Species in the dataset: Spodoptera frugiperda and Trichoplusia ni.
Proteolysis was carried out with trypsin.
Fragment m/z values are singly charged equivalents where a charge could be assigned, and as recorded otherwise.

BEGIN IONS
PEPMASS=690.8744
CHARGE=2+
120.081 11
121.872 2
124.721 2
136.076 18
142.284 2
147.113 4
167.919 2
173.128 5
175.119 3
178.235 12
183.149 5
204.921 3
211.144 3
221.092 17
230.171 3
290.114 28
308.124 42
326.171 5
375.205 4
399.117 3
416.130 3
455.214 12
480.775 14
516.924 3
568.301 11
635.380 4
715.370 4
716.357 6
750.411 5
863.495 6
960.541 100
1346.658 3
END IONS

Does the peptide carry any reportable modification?
No.

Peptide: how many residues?
Its length is 12 residues.

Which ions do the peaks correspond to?
147.113: y1 +K; 635.380: y5; 750.411: y6 +D; 863.495: y7 +I; 960.541: y8 +P; 480.775: y8(2+); 221.092: b2 +YG; 308.124: b3 +S; 290.114: b3-H2O; 183.149: internal-LP-CO; 211.144: internal-LP; 326.171: internal-PID; 455.214: internal-PIDE; 568.301: internal-PIDEL; 715.370: internal-PIDELF; 120.081: immonium F; 136.076: immonium Y

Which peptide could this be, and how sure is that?
YGSLPIDELFVK 0.99

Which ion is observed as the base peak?
The signal at m/z 960.541 is annotated y8: the last 8 residues (PIDELFVK), charge 1+.